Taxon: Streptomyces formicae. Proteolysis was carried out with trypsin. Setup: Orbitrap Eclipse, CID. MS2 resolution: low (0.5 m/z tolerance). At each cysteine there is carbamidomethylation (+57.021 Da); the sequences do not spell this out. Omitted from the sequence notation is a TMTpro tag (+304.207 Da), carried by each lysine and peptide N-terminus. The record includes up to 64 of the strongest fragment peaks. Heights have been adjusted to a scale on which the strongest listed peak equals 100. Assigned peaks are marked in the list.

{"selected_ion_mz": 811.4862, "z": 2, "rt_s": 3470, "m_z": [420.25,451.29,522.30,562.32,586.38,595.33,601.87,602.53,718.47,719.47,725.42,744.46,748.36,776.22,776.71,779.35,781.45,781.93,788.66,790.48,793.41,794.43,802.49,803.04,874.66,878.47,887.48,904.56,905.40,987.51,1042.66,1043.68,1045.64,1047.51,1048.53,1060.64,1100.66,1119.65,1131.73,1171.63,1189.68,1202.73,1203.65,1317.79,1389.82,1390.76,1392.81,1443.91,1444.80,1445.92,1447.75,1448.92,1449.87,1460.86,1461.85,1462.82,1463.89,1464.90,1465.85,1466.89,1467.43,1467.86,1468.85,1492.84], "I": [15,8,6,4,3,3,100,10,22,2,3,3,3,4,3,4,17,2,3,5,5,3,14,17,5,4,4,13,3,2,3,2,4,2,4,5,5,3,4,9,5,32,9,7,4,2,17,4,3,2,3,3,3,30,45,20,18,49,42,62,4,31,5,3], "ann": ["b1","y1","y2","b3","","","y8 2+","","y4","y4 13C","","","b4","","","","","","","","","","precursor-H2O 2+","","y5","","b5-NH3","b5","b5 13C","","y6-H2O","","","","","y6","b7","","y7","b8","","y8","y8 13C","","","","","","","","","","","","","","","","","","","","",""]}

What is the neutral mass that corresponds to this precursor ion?
It is 1620.958 Da, since (m/z − 1.00728) × 2 gives that value.

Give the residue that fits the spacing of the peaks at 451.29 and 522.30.
Delta = 71.01; match: alanine (A) (residue mass 71.04).

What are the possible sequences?
DAAWRPVAK 99%

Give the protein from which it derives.
Secreted subtilisin-like protease (KY5_1732, A0A291Q4P7), residues 222 to 230.

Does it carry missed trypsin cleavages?
Count: 0.

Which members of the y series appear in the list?
y1, y2, y4, y5, y6, y7 and y8.

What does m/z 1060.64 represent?
m/z 1060.64 is due to y6, that is, the last 6 residues (WRPVAK), charge 1+.